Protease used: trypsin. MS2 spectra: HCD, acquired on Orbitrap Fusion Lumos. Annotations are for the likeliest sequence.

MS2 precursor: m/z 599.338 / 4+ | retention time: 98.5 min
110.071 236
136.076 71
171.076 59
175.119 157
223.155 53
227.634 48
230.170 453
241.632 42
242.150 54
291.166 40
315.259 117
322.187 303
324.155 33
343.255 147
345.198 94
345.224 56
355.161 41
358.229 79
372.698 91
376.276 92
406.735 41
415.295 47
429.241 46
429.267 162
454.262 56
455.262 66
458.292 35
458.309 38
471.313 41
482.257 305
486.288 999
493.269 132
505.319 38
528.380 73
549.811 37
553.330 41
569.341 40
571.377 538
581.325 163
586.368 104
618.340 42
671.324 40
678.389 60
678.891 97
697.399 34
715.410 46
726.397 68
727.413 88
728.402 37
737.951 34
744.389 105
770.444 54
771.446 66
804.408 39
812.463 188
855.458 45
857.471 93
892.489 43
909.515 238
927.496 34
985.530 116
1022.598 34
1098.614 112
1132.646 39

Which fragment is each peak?
  175.119 y1
  345.224 y3
  458.309 y4
  586.368 y5
  715.410 y6
  812.463 y7
  406.735 y7++
  909.515 y8
  455.262 y8++
  1022.598 y9
  345.198 b1
  482.257 b2
  241.632 b2++
  581.325 b3
  291.166 b3++
  744.389 b4
  372.698 b4++
  857.471 b5
  429.241 b5++
  985.530 b6
  493.269 b6++
  1098.614 b7
  549.811 b7++
  618.340 b8++
  569.341 y5-NH3
  697.399 y6-H2O
  892.489 y8-NH3
  454.262 a2
  553.330 a3
  242.150 int LQ
  324.155 int PPE
  355.161 int PEQ
  110.071 imm H
  136.076 imm Y
  230.170 tag ion

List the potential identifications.
1. [+229.1629]-DHVYLQLHHLPPEQLAVR | 99%

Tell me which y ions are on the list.
y1, y3, y4, y5, y6, y7, y8 and y9.